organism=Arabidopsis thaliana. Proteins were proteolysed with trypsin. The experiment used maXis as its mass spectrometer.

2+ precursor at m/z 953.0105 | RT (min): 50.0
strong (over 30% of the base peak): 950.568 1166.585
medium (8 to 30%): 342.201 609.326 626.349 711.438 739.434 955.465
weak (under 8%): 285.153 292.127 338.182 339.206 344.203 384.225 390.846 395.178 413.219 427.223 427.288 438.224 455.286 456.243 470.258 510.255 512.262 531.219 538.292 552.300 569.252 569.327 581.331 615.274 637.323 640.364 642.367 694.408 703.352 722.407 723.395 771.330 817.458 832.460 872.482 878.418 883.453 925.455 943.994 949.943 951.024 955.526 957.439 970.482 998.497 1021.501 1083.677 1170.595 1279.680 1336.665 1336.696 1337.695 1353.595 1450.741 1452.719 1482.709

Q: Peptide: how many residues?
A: The peptide is 17 residues long.

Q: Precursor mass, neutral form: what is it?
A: The neutral mass is 1904.006 Da, from (m/z − 1.00728) × 2.

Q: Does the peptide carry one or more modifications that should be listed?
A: Nope.

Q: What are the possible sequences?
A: VELINGLPADMTITVYR (confidence 99%)

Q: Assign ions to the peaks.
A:
internal ING 285.153
y(2)+ 338.182
b(3)+ 342.201
a(4)+ 427.288
b(4)+ 455.286
internal ELIN 470.258
y(4)+ 538.292
b(5)-NH3+ 552.300
b(5)+ 569.327
b(6)-NH3+ 609.326
b(6)+ 626.349
a(7)+ 711.438
b(7)-NH3+ 722.407
b(7)+ 739.434
parent-H2O++ 943.994
y(8)+ 998.497
y(10)+ 1166.585
y(11)+ 1279.680
y(12)+ 1336.696
y(13)+ 1450.741

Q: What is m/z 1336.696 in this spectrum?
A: m/z 1336.696 represents y(12)+, namely the last 12 residues (GLPADMTITVYR), charge 1+.

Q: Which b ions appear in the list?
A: b3, b4, b5, b6 and b7.

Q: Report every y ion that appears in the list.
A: y2, y4, y8, y10, y11, y12 and y13.